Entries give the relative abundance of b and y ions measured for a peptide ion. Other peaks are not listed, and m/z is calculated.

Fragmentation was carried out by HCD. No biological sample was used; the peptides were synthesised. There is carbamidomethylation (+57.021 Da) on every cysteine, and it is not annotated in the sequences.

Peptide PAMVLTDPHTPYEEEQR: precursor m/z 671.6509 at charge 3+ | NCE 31
169.097 0.83 <b(2)> / 175.119 0.64 <y(1)> / 300.138 0.55 <b(3)> / 303.178 0.19 <y(2)> / 399.206 0.27 <b(4)> / 427.188 0.16 <y(6)(2+)> /
432.220 0.17 <y(3)> / 512.290 0.09 <b(5)> / 526.238 0.69 <y(8)(2+)> / 532.266 0.05 <b(10)(2+)> / 561.263 0.06 <y(4)> / 594.768 0.05 <y(9)(2+)> /
643.294 0.69 <y(10)(2+)> / 690.305 0.09 <y(5)> / 728.365 0.31 <b(7)> / 791.366 0.12 <b(14)(2+)> / 807.873 0.20 <y(13)(2+)> / 825.417 0.08 <b(8)> /
857.408 0.18 <y(14)(2+)> / 922.928 0.03 <y(15)(2+)> / 950.421 1.00 <y(7)> / 958.446 0.14 <y(16)(2+)> / 962.476 0.02 <b(9)> / 1051.469 0.29 <y(8)> /
1285.581 0.17 <y(10)>

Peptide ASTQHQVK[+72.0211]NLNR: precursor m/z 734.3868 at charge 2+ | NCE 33
175.119 0.17 <y(1)> / 289.162 0.14 <y(2)> / 516.289 0.27 <y(4)> / 525.242 0.19 <b(5)> / 540.799 0.58 <y(8)(2+)> / 653.300 0.25 <b(6)> /
698.868 0.16 <y(11)(2+)> / 716.405 0.54 <y(5)> / 752.369 0.16 <b(7)> / 815.473 0.73 <y(6)> / 943.532 1.00 <y(7)> / 952.485 0.13 <b(8)> /
1080.591 0.77 <y(8)> / 1208.649 0.11 <y(9)>

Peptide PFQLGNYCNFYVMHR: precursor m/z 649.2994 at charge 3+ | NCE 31
156.593 0.01 <y(2)(2+)> / 175.119 0.61 <y(1)> / 222.113 0.06 <y(3)(2+)> / 245.128 0.41 <b(2)> / 271.647 0.05 <y(4)(2+)> / 312.178 0.35 <y(2)> /
353.179 0.11 <y(5)(2+)> / 373.187 0.63 <b(3)> / 443.218 1.00 <y(3)> / 483.734 0.02 <y(7)(2+)> / 486.271 0.23 <b(4)> / 542.287 0.99 <y(4)> /
543.293 0.27 <b(5)> / 563.750 0.10 <y(8)(2+)> / 645.281 0.01 <y(9)(2+)> / 657.336 0.24 <b(6)> / 705.350 0.88 <y(5)> / 730.814 0.12 <y(11)(2+)> /
787.356 0.12 <y(12)(2+)> / 820.399 0.26 <b(7)> / 851.385 0.04 <y(13)(2+)> / 852.419 0.43 <y(6)> / 924.919 0.04 <y(14)(2+)> / 966.461 0.33 <y(7)> /
1094.472 0.15 <b(9)> / 1126.492 0.22 <y(8)> / 1241.541 0.03 <b(10)> / 1289.555 0.03 <y(9)> / 1404.604 0.01 <b(11)> / 1460.620 0.11 <y(11)> /
1573.704 0.01 <y(12)>

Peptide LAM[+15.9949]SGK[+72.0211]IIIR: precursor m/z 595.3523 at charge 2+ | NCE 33
175.119 0.50 <y(1)> / 185.128 0.33 <b(2)> / 288.203 0.19 <y(2)> / 332.164 0.09 <b(3)> / 401.287 0.23 <y(3)> / 503.292 0.10 <y(8)(2+)> /
514.371 0.24 <y(4)> / 538.810 0.02 <y(9)(2+)> / 676.333 0.03 <b(6)> / 714.487 0.14 <y(5)> / 771.509 0.43 <y(6)> / 858.541 1.00 <y(7)> /
1005.576 0.26 <y(8)> / 1076.613 0.09 <y(9)>

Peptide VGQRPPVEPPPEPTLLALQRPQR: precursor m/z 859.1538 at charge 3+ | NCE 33
157.097 0.03 <b(2)> / 175.119 0.26 <y(1)> / 285.156 0.03 <b(3)> / 367.719 0.05 <b(7)(2+)> / 400.230 0.13 <y(3)> / 441.257 0.58 <b(4)> /
480.767 0.16 <b(9)(2+)> / 529.293 0.10 <b(10)(2+)> / 646.893 0.70 <y(11)(2+)> / 734.431 0.07 <b(7)> / 759.941 0.05 <y(13)(2+)> / 808.468 0.17 <y(14)(2+)> /
854.475 0.04 <b(16)(2+)> / 856.994 1.00 <y(15)(2+)> / 863.473 0.92 <b(8)> / 868.511 0.07 <y(7)> / 921.515 0.05 <y(16)(2+)> / 960.526 0.07 <b(9)> /
981.595 0.05 <y(8)> / 1019.576 0.10 <y(18)(2+)> / 1068.102 0.71 <y(19)(2+)> / 1088.615 0.09 <b(20)(2+)> / 1201.171 0.08 <b(22)(2+)> / 1210.182 0.09 <y(21)(2+)> /
1283.674 0.40 <b(12)> / 1292.780 0.09 <y(11)> / 1380.727 0.07 <b(13)> / 1518.875 0.05 <y(13)>

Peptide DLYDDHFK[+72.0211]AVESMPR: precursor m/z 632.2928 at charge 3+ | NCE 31
175.119 1.00 <y(1)> / 229.118 0.62 <b(2)> / 272.172 0.27 <y(2)> / 403.212 0.44 <y(3)> / 490.244 0.62 <y(4)> / 619.287 0.57 <y(5)> /
637.322 0.60 <y(10)(2+)> / 694.835 0.20 <y(11)(2+)> / 718.355 0.38 <y(6)> / 752.348 0.18 <y(12)(2+)> / 789.392 0.33 <y(7)> / 833.880 0.83 <y(13)(2+)> /
989.508 0.27 <y(8)> / 1106.479 0.09 <b(8)> / 1136.577 0.06 <y(9)> / 1177.516 0.10 <b(9)>

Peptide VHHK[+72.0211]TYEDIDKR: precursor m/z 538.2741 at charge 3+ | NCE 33
175.119 0.65 <y(1)> / 237.135 0.90 <b(2)> / 266.166 0.14 <y(4)(2+)> / 303.214 1.00 <y(2)> / 338.182 0.30 <b(5)(2+)> / 374.194 0.37 <b(3)> /
418.241 0.25 <y(3)> / 419.714 0.07 <b(6)(2+)> / 484.235 0.06 <b(7)(2+)> / 520.256 0.06 <y(8)(2+)> / 531.325 0.24 <y(4)> / 574.310 0.08 <b(4)> /
598.291 0.23 <b(9)(2+)> / 646.352 0.36 <y(5)> / 675.357 0.23 <b(5)> / 688.844 0.71 <y(10)(2+)> / 757.373 0.12 <y(11)(2+)> / 775.394 0.33 <y(6)> /
938.458 0.18 <y(7)> / 1039.505 0.24 <y(8)> / 1239.622 0.06 <y(9)>

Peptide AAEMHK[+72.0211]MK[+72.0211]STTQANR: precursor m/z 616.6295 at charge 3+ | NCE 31
143.081 0.48 <b(2)> / 175.119 0.69 <y(1)> / 244.632 0.02 <y(4)(2+)> / 289.162 0.15 <y(2)> / 295.156 0.14 <y(5)(2+)> / 360.199 0.40 <y(3)> /
370.673 0.03 <b(6)(2+)> / 403.165 0.02 <b(4)> / 488.258 0.73 <y(4)> / 489.254 0.12 <y(8)(2+)> / 536.252 0.22 <b(8)(2+)> / 540.224 0.12 <b(5)> /
554.774 0.02 <y(9)(2+)> / 579.768 0.11 <b(9)(2+)> / 589.305 0.90 <y(5)> / 630.292 0.01 <b(10)(2+)> / 690.353 0.52 <y(6)> / 723.362 0.32 <y(11)(2+)> /
740.340 0.41 <b(6)> / 777.385 1.00 <y(7)> / 780.363 0.06 <b(13)(2+)> / 788.882 0.03 <y(12)(2+)> / 853.403 0.20 <y(13)(2+)> / 871.380 0.56 <b(7)> /
888.922 0.06 <y(14)(2+)> / 977.501 0.16 <y(8)> / 1071.496 0.19 <b(8)> / 1108.542 0.08 <y(9)> / 1158.528 0.03 <b(9)> / 1259.576 0.01 <b(10)> /
1308.658 0.08 <y(10)> / 1445.717 0.02 <y(11)>

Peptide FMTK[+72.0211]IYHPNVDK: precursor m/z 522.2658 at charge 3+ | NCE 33
147.113 0.39 <y(1)> / 262.140 0.13 <y(2)> / 279.116 0.12 <b(2)> / 286.656 0.07 <y(5)(2+)> / 355.185 0.07 <y(6)(2+)> / 361.208 0.06 <y(3)> /
436.717 0.04 <y(7)(2+)> / 475.251 0.10 <y(4)> / 493.259 0.07 <y(8)(2+)> / 572.304 1.00 <y(5)> / 593.317 0.16 <y(9)(2+)> / 643.841 0.27 <y(10)(2+)> /
652.329 0.09 <b(10)(2+)> / 709.361 0.27 <y(11)(2+)> / 709.363 0.27 <y(6)> / 872.426 0.38 <y(7)> / 985.510 0.48 <y(8)> / 1185.626 0.06 <y(9)>

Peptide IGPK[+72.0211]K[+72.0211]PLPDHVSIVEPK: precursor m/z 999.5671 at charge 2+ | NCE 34
147.113 0.15 <y(1)> / 171.113 0.02 <b(2)> / 244.166 0.57 <y(2)> / 268.166 0.04 <b(3)> / 373.208 0.03 <y(3)> / 468.282 0.20 <b(4)> /
472.277 0.06 <y(4)> / 585.361 0.03 <y(5)> / 668.398 0.18 <b(5)> / 672.393 0.18 <y(6)> / 765.451 0.05 <b(6)> / 908.520 0.17 <y(8)> /
914.514 0.05 <y(15)(2+)> / 1023.547 0.04 <y(9)> / 1120.600 0.37 <y(10)> / 1233.684 0.06 <y(11)> / 1330.737 1.00 <y(12)> / 1526.858 0.03 <b(13)> /
1530.853 0.12 <y(13)> / 1625.926 0.05 <b(14)> / 1754.969 0.05 <b(15)>

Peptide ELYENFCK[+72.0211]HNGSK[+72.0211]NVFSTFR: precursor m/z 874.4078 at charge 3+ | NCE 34
175.119 1.00 <y(1)> / 243.134 0.27 <b(2)> / 322.187 0.29 <y(2)> / 423.235 0.37 <y(3)> / 510.267 0.27 <y(4)> / 535.240 0.23 <b(4)> /
657.336 0.36 <y(5)> / 870.447 0.34 <y(7)> / 1293.557 0.23 <b(9)> / 1328.659 0.26 <y(11)> / 1465.718 0.34 <y(12)>

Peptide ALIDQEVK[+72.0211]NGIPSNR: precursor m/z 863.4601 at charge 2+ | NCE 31
175.119 0.10 <y(1)> / 185.128 0.17 <b(2)> / 289.162 0.04 <y(2)> / 298.213 0.03 <b(3)> / 376.194 0.03 <y(3)> / 379.201 0.01 <y(7)(2+)> /
473.247 1.00 <y(4)> / 479.259 0.01 <y(8)(2+)> / 485.266 0.01 <b(8)(2+)> / 541.298 0.02 <b(5)> / 586.331 0.05 <y(5)> / 643.352 0.11 <y(6)> /
670.341 0.04 <b(6)> / 719.383 0.01 <b(13)(2+)> / 757.395 0.17 <y(7)> / 769.409 0.02 <b(7)> / 771.400 0.01 <y(13)(2+)> / 776.404 0.01 <b(14)(2+)> /
957.511 0.19 <y(8)> / 1056.580 0.12 <y(9)> / 1140.589 0.05 <b(10)> / 1185.622 0.09 <y(10)> / 1253.674 0.01 <b(11)> / 1313.681 0.04 <y(11)> /
1428.708 0.06 <y(12)> / 1541.792 0.01 <y(13)> / 1551.801 0.01 <b(14)>